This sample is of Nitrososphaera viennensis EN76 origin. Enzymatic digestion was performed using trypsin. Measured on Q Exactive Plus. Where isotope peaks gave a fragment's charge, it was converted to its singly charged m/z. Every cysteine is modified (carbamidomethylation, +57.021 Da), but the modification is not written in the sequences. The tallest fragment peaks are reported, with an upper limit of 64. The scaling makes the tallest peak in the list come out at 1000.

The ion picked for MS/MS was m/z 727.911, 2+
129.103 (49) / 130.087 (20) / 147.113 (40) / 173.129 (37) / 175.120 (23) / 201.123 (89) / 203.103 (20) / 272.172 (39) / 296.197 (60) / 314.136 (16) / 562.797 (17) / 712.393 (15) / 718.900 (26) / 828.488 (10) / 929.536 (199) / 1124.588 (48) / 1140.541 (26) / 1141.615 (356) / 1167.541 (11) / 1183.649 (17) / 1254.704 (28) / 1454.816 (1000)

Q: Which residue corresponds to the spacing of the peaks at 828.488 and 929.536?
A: The residue matching the gap of 101.048 is threonine (T), residue mass 101.048.

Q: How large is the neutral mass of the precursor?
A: Computed: 1453.807 Da. Method: (m/z − 1.00728) × 2.

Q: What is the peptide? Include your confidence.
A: ISIPDTVGIMRPR
Confidence in the match: 0.99
Other candidates: n/a

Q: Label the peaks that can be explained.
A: 175.12 (y1), 272.17 (y2), 828.49 (y7), 929.54 (y8), 1141.62 (y10), 1254.70 (y11), 201.12 (b2), 1183.65 (b11), 712.39 (y6-NH3), 1124.59 (y10-NH3), 562.80 (y10-NH3++), 296.20 (b3-H2O), 173.13 (a2), 718.90 (parent-H2O++), 1454.82 (parent), 314.14 (int(PDT))

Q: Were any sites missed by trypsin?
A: No missed cleavages.

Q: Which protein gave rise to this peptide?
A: (R)-citramalate synthase (cimA, A0A060HCK4), residues 186 to 198.

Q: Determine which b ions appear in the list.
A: b2 and b11.